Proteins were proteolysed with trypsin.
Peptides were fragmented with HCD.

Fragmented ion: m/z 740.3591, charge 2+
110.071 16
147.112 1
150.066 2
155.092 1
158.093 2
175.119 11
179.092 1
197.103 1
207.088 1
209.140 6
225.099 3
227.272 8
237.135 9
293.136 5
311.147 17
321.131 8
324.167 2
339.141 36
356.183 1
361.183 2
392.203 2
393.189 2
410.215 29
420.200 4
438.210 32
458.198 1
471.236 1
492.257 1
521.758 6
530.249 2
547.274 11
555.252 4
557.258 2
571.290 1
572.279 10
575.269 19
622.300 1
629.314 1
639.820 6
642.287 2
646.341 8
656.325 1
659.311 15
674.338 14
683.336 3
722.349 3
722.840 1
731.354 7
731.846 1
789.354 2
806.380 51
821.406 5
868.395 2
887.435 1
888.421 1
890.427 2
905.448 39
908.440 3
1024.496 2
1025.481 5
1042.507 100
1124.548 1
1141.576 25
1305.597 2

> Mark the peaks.
- 110.071: immonium H
- 158.093: y1-NH3+
- 175.119: y1+
- 197.103: internal SH-CO
- 207.088: internal SH-H2O
- 209.140: internal HV-CO
- 225.099: internal SH
- 237.135: internal HV
- 311.147: a4+
- 321.131: b4-H2O+
- 324.167: internal SHV
- 339.141: b4+
- 361.183: y3+
- 410.215: a5+
- 420.200: b5-H2O+
- 438.210: b5+
- 458.198: y4-NH3+
- 471.236: internal HVFS
- 521.758: y9++
- 547.274: a6+
- 555.252: y5-NH3+
- 557.258: b6-H2O+
- 571.290: y10++
- 572.279: y5+
- 575.269: b6+
- 639.820: y11++
- 642.287: y6-NH3+
- 646.341: a7+
- 656.325: b7-H2O+
- 659.311: y6+
- 674.338: b7+
- 683.336: y12++
- 731.354: prec-H2O++
- 731.846: prec-NH3++
- 789.354: y7-NH3+
- 806.380: y7+
- 821.406: b8+
- 887.435: y8-H2O+
- 888.421: y8-NH3+
- 890.427: b9-H2O+
- 905.448: y8+
- 908.440: b9+
- 1024.496: y9-H2O+
- 1025.481: y9-NH3+
- 1042.507: y9+
- 1124.548: y10-NH3+
- 1141.576: y10+
- 1305.597: b13+

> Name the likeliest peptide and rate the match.
GGSHVHVFSPNGER
Confidence: 99%
Not ruled out: none

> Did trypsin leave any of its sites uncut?
It has none.

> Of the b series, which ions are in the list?
b4, b5, b6, b7, b8, b9 and b13.

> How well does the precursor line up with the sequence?
The calculated m/z comes out at 740.3580, for an error of +1.5 ppm.

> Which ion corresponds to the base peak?
The peak at m/z 1042.507 belongs to y9+, i.e. the last 9 residues (HVFSPNGER), charge 1+.